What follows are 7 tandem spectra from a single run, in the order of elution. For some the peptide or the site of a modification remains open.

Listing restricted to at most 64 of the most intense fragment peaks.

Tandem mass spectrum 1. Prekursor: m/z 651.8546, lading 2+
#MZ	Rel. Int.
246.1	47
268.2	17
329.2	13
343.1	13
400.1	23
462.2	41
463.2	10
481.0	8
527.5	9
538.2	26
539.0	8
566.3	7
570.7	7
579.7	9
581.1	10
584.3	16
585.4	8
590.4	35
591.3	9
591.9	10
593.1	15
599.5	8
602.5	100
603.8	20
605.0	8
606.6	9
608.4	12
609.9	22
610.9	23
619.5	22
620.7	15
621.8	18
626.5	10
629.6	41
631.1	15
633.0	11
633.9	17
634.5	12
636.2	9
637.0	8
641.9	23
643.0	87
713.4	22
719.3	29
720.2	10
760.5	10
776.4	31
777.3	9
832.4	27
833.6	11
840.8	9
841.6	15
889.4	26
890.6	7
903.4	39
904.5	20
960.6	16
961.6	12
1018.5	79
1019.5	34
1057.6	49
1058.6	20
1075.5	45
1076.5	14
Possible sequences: not identified

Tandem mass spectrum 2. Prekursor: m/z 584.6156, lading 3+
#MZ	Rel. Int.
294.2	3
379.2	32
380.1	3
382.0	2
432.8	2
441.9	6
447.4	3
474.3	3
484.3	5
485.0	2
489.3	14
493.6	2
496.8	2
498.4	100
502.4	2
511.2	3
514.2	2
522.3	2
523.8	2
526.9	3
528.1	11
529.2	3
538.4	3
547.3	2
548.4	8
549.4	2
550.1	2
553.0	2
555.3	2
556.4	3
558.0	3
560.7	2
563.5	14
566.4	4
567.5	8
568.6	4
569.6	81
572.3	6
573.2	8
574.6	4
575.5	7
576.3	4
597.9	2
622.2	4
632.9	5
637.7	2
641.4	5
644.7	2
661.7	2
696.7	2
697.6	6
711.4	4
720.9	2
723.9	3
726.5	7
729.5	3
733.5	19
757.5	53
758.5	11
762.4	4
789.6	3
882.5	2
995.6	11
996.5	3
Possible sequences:
1) GARGEP(ox)GPSGLP(ox)GP(ox)P(ox)GER [outside chance]
Ion assignments:
* 379.2 = y(7)^2
* 441.9 = b(10)^2
* 474.3 = y(4)
* 489.3 = b(11)-18^2
* 498.4 = b(11)^2
* 567.5 = b(6)-17
* 568.6 = b(6)-17 M+1
* 757.5 = y(7)
* 758.5 = y(7) M+1
* 789.6 = b(17)^2
* 882.5 = b(10)
* 995.6 = b(11)
* 996.5 = b(11) M+1

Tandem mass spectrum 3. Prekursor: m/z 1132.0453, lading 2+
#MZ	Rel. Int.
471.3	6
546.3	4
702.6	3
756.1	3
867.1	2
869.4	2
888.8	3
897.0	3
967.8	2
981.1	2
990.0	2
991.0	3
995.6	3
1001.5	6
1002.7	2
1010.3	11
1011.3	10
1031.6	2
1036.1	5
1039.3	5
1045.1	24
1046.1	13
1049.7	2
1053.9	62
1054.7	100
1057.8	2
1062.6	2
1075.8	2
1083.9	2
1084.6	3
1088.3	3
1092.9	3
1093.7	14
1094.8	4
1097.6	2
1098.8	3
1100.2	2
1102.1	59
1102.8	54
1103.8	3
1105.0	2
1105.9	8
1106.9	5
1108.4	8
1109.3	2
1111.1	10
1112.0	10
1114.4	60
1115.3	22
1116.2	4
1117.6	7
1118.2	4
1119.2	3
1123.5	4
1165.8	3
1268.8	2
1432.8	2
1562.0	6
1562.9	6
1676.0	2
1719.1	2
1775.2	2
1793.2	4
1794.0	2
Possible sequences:
1) GARGEP(ox)GPSGLP(ox)GPP(ox)GERGGP(ox)GSR [favoured]
Ion assignments:
* 546.3 = y(6)
* 702.6 = y(7)
* 897.0 = y(19)^2
* 995.6 = b(11)
* 1001.5 = y(10)
* 1045.1 = b(23)^2
* 1108.4 = b(12)
* 1109.3 = b(12) M+1
* 1165.8 = b(13)
* 1268.8 = y(13)
* 1432.8 = b(16)
* 1562.0 = b(17)
* 1562.9 = b(17) M+1

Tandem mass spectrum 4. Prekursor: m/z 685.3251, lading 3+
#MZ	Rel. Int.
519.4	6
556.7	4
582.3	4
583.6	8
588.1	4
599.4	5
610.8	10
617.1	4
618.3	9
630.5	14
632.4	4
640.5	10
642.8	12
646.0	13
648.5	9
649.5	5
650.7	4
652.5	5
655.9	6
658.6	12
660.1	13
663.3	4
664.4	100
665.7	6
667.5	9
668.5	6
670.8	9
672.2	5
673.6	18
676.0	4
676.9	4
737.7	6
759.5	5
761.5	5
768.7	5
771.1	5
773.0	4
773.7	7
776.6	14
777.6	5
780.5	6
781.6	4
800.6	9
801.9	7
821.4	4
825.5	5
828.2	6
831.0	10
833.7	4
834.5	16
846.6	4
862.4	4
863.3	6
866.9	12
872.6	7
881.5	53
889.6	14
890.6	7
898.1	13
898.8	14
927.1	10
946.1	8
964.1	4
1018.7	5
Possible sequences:
1) (cam)-AMKDEEKM(ox)ELQEMQLK [outside chance]
2) AMKD(cam)EEKM(ox)ELQEMQLK [outside chance]
3) AMKDE(cam)EKM(ox)ELQEMQLK [outside chance]
4) AM(cam)KDEEKM(ox)ELQEMQLK [outside chance]
Ion assignments, taking the likeliest candidate:
* 519.4 = y(4)
* 630.5 = y(5)-18
* 632.4 = b(5)
* 648.5 = y(5)
* 649.5 = y(5) M+1
* 761.5 = b(6)
* 776.6 = y(6) or y(12)^2
* 889.6 = y(7) or b(7)
* 898.1 = y(14)^2 or b(14)^2
* 1018.7 = y(8)

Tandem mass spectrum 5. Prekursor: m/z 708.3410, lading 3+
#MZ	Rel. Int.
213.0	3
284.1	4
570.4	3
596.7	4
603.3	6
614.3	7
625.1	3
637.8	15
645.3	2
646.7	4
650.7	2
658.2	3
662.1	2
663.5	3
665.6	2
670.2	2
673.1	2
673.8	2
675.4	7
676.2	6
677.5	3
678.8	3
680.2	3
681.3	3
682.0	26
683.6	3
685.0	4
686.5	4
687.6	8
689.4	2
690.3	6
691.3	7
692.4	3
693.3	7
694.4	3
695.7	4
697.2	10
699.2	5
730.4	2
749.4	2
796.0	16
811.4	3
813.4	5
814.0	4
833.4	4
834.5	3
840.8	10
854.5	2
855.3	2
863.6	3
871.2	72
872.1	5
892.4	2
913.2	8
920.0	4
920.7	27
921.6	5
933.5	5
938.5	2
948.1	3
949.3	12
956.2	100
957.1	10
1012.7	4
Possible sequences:
1) VLAVN(deam)QENERLMEEYER [favoured]
2) VLAVNQ(deam)ENERLMEEYER [outside chance]
3) VLAVNQEN(deam)ERLMEEYER [outside chance]
From protein: Alpha-actinin-2 (Actn2, Q9JI91)
Ion assignments, taking the likeliest candidate:
* 213.0 = b(2)
* 284.1 = b(3)
* 637.8 = y(15)^3
* 685.0 = y(10)^2
* 749.4 = y(11)^2
* 813.4 = y(12)^2
* 871.2 = y(13)^2
* 920.7 = y(14)^2
* 956.2 = y(15)^2

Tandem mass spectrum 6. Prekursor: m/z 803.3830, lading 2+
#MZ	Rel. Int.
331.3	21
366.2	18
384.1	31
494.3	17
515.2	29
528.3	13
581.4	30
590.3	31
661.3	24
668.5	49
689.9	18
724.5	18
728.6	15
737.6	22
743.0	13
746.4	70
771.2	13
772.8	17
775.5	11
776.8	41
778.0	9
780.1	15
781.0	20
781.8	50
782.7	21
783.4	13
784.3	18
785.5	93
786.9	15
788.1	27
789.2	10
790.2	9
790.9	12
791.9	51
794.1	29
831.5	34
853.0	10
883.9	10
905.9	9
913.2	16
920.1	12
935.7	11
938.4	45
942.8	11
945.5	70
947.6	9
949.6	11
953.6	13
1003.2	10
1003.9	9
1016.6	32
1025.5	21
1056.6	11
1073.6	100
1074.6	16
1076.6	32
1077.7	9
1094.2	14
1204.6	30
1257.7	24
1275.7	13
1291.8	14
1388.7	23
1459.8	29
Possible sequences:
1) (carb)-ALSSMGANYSSYLAK [probable]
Calculated monoisotopic mass: 1604.7505 Da
From protein: Troponin T, fast skeletal muscle (Tnnt3, Q9QZ47)
Ion assignments:
* 331.3 = y(3)
* 384.1 = b(4)-18
* 494.3 = y(4)
* 515.2 = b(5)-18
* 581.4 = y(5)
* 590.3 = b(6)
* 661.3 = b(7)
* 668.5 = y(6)
* 689.9 = y(13)^2
* 746.4 = y(14)^2
* 775.5 = b(8)
* 831.5 = y(7)
* 938.4 = b(9)
* 945.5 = y(8)
* 1016.6 = y(9)
* 1025.5 = b(10)
* 1056.6 = y(10)-17
* 1073.6 = y(10)
* 1074.6 = y(10) M+1
* 1204.6 = y(11)
* 1257.7 = b(12)-18
* 1275.7 = b(12)
* 1388.7 = b(13)
* 1459.8 = b(14)

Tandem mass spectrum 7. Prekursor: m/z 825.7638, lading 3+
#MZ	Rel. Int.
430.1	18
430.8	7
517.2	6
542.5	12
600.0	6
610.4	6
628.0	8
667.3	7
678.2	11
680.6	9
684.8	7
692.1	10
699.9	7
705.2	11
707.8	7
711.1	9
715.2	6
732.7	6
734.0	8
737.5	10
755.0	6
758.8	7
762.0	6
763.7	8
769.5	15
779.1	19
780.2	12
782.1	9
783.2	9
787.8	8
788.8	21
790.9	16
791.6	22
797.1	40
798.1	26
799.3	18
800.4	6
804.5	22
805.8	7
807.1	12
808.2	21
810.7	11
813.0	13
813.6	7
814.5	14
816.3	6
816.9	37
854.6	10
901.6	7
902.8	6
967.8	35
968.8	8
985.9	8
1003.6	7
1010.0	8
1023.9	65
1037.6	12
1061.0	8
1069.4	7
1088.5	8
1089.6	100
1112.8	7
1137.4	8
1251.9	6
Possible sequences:
1) LK(cam)GADPEETILNAFKVFDPEGK [outside chance]
2) (cam)-LKGADPEETILNAFKVFDPEGK [outside chance]
3) LKGAD(cam)PEETILNAFKVFDPEGK [outside chance]
Ion assignments, taking the likeliest candidate:
* 430.1 = y(4)
* 542.5 = b(5)
* 692.1 = y(6)
* 705.2 = b(13)^2
* 779.1 = b(14)^2
* 791.6 = y(7)
* 854.6 = y(15)^2
* 901.6 = y(8)-18
* 967.8 = y(17)^2
* 1023.9 = b(18)^2

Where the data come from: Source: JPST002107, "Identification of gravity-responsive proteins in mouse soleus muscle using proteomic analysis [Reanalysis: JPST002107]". This sample is of Mus musculus origin. Sample details: strain: C57BL/6J; material: soleus muscle; treatment: hypergravity. Protease for the digest: trypsin. Note that the instrument was LTQ Orbitrap Elite. Fragments were measured at unit resolution, so match them within 0.5 m/z.